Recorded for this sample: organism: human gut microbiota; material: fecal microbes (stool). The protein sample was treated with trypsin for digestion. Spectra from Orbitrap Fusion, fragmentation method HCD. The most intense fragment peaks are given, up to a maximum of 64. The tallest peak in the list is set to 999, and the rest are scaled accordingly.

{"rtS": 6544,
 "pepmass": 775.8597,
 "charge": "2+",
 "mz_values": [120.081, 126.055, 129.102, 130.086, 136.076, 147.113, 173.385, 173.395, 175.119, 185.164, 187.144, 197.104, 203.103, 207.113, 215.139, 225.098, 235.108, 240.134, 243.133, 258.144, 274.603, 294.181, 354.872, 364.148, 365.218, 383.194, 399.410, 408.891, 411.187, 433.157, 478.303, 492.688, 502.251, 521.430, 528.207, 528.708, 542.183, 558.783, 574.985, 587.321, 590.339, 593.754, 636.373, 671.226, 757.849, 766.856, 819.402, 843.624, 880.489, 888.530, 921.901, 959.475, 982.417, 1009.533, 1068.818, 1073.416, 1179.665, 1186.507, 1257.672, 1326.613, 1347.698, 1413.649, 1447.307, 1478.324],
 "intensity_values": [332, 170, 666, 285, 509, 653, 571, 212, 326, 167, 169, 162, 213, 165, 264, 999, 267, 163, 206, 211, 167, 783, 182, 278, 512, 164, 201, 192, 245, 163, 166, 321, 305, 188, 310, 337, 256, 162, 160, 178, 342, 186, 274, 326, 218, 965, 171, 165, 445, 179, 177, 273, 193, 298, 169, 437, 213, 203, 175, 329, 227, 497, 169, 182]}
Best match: HSSDDEPFSALAFK
Reliability: confident
Error: -0.0 ppm; Share of listed intensity explained: 55%; Cleavages seen: 9 of 13; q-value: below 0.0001; Neutral mass: 1549.705 Da; Residues the ladder does not order: S3-D5, P7-F8, S9-A10
Ion assignments: imm F at 120.081, y1-H2O at 129.102, y1-NH3 at 130.086, y1 at 147.113, a2 at 197.104, FS-CO internal at 207.113, b2 at 225.098, FS internal at 235.108, y2 at 294.181, y3 at 365.218, y4 at 478.303, b9-H2O++ at 492.688, b10-H2O++ at 528.207, b10-H2O++ iso1 at 528.708, b5 at 542.183, PFSALA internal at 587.321, b11++ at 593.754, y6 at 636.373, b6 at 671.226, precursor-H2O++ at 766.856, y8 at 880.489, y9 at 1009.533, b10 at 1073.416, b11 at 1186.507, y12 at 1326.613, y13 at 1413.649